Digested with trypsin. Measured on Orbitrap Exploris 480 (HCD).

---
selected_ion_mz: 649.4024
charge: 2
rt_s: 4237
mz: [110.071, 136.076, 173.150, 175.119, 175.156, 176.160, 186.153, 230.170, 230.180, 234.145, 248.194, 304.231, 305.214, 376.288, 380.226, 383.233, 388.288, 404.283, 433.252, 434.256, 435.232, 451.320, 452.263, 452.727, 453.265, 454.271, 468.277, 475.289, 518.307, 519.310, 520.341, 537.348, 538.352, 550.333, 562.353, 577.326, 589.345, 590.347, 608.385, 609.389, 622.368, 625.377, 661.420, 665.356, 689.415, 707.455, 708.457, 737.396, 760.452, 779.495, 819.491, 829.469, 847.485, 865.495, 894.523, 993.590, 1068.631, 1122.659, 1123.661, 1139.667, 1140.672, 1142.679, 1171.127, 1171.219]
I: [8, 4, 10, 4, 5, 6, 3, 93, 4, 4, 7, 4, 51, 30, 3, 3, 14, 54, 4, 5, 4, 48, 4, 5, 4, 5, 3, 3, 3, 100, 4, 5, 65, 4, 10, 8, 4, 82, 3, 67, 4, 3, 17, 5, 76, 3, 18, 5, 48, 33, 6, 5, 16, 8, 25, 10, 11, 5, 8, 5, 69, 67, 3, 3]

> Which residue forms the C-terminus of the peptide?
Residue: lysine (K).

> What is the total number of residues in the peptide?
Residues: 7.

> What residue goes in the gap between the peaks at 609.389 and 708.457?
Measured gap 99.068 versus residue mass 99.068: a match to valine (V).

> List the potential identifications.
[+304.2071]-VDAVASK[+304.2071]
Chance of being right: 99%
Close rivals: none in contention

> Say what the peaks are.
451.32 is y(1); 538.35 is y(2); 609.39 is y(3); 708.46 is y(4); 779.50 is y(5); 894.52 is y(6); 404.28 is b(1); 519.31 is b(2); 590.35 is b(3); 689.42 is b(4); 760.45 is b(5); 847.49 is b(6); 520.34 is y(2)-H2O; 829.47 is b(6)-H2O; 376.29 is a(1); 562.35 is a(3); 661.42 is a(4); 819.49 is a(6); 305.21 is intact tag

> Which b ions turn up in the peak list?
b1, b2, b3, b4, b5 and b6.

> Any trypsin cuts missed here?
It has none.

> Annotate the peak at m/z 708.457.
The ion observed at m/z 708.457 is y(4). It represents the last 4 residues (VASK), charge 1+.

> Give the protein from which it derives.
Acyl-coenzyme A synthetase ACSM3, mitochondrial (ACSM3, Q53FZ2), residues 181 to 187; number of other genes with the same peptide: 1.